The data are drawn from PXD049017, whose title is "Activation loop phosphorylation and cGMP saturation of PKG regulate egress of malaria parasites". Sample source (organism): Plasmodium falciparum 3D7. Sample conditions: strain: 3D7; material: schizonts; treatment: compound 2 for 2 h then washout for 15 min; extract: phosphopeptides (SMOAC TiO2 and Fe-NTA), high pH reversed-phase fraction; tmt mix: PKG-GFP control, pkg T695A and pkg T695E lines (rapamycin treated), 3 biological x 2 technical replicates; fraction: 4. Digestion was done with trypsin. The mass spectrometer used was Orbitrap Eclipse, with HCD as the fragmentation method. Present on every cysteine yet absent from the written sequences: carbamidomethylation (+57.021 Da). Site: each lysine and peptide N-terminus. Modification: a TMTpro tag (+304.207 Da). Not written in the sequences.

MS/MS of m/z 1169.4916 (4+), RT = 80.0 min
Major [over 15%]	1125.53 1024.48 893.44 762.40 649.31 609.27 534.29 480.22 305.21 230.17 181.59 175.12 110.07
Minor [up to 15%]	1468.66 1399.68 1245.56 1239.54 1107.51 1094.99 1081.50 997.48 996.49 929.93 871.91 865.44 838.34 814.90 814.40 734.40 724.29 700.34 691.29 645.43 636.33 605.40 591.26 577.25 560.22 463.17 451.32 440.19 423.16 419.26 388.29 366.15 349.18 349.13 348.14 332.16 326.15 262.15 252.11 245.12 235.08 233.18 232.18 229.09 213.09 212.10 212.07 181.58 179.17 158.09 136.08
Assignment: NDDIMMTPNNNHNNNTEDFS[Phospho]DDDLDEKNDEMSSR
Assignment confidence: probable
Could also be: NDDIMMTPNNNHNNNT[Phospho]EDFSDDDLDEKNDEMSSR [outside chance]
Positional isomers that this scan does not fully resolve.
Modifications: phosphorylation on S20; Elemental formula: C171[13C]14H287N50[15N]4O79PS3; Calculated mass: 4673.9351 Da; Mass error: +0.5 ppm; Backbone bonds with an ion: 17 of 33; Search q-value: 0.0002; Observed mass: 4673.937 Da; Order not fixed by the main ion series: P8-D22, L24-D25, E26-K27
Matched peaks, assuming the first:
649.31 b3
893.44 b5
762.40 b4
609.27 y5
110.07 imm(H)
1024.48 b6
480.22 y4
1125.53 b7
534.29 b2
305.21 whole tag
175.12 y1
212.10 PN internal
700.34 y9 2+
814.90 y11 2+ M+1
838.34 y7
252.11 NH internal
419.26 b1
229.09 NN internal
1107.51 b7-H2O
724.29 y6
349.18 y3
440.19 PNNN internal
262.15 y2
1399.68 y9
591.26 y5-H2O
734.40 a4
814.40 y11 2+
865.44 a5
871.91 y12 2+
577.25 PNNNH internal
326.15 PNN internal
366.15 NNH internal
158.09 y1-NH3
1094.99 y16-H3PO4 2+
332.16 y3-NH3
997.48 a6 M+1
691.29 PNNNHN internal
996.49 a6
245.12 y2-NH3